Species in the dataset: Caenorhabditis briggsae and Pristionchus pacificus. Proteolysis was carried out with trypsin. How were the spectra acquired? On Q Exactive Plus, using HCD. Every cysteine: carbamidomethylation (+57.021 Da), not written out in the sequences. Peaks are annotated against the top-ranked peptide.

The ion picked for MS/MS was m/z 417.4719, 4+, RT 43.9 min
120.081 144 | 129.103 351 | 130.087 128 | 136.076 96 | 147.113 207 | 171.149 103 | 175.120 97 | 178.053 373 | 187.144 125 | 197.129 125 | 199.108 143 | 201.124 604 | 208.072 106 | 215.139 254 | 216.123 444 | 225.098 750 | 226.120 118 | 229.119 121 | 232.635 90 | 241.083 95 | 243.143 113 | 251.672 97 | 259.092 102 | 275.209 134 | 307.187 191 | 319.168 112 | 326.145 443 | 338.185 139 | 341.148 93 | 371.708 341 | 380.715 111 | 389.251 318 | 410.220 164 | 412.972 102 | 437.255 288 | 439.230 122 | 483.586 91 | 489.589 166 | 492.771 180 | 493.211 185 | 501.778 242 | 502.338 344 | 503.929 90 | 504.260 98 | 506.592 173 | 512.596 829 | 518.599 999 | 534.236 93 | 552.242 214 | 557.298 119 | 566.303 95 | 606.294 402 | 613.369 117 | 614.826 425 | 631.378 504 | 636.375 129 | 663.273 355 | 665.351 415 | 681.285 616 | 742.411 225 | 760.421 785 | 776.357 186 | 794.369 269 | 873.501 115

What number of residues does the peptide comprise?
The peptide is 14 residues long.

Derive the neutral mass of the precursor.
1665.858 Da [(m/z − 1.00728) × 4].

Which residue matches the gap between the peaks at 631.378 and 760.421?
The residue mass of glutamate (E) is 129.043, which matches the gap of 129.043.

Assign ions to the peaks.
129.10 y1-H2O; 130.09 y1-NH3; 147.11 y1; 199.11 internal-TP; 201.12 b2; 225.10 internal-SH; 241.08 internal-EE-H2O; 243.14 internal-NK; 251.67 y4++; 259.09 internal-EE; 275.21 y2; 307.19 y5-H2O++; 326.15 internal-SHT; 338.19 b3; 371.71 y6-H2O++; 380.72 y6++; 389.25 y3; 410.22 y10+++; 412.97 precursor-H2O++++; 437.26 y7++; 439.23 b4; 489.59 y12+++; 492.77 y8-H2O++; 501.78 y8++; 502.34 y4; 518.60 y13+++; 557.30 y9-H2O++; 566.30 y9++; 613.37 y5-H2O; 614.83 y10++; 631.38 y5; 665.35 y11++; 742.41 y6-H2O; 760.42 y6; 776.36 b7-H2O; 794.37 b7; 873.50 y7

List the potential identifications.
ISHTPEEIEELNKK
Estimated probability: 99%

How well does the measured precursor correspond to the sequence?
Taking 417.4716 as the calculated m/z, the error equals +0.7 ppm.

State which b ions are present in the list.
b2, b3, b4 and b7.

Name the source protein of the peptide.
Lam-1 (WBGene00098403, A0A2A6CB13, Pristionchus pacificus), residues 1471 to 1484.